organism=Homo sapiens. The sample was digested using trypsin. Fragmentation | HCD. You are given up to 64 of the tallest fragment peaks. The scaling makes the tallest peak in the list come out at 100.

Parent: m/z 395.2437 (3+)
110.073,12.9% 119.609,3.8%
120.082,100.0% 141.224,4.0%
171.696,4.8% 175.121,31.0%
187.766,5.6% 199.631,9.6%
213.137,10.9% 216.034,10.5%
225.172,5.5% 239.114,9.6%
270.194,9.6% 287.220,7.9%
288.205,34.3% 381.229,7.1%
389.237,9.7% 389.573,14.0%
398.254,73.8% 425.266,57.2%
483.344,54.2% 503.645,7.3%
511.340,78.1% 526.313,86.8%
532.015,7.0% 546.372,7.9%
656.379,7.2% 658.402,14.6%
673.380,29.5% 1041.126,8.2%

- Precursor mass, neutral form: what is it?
  The calculation (m/z − 1.00728) × 3 returns 1182.709 Da.

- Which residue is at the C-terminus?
  R, arginine.

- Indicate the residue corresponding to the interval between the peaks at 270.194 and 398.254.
  Gap of 128.060 observed, consistent with residue mass 128.059 for glutamine (Q).

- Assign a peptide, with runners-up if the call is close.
  * RLQLFTHLR 99%

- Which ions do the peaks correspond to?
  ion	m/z
immonium H	110.073
immonium F	120.082
y_1	175.121
b_3(2+)	199.631
y_3(2+)	213.137
int TH	239.114
b_2	270.194
y_2	288.205
b_3-17	381.229
precursor-18(3+)	389.237
precursor-17(3+)	389.573
b_3	398.254
y_3	425.266
a_4	483.344
b_4	511.340
y_4	526.313
b_5	658.402
y_5	673.380

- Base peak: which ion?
  m/z 120.082 is due to immonium F, that is, the immonium ion of phenylalanine.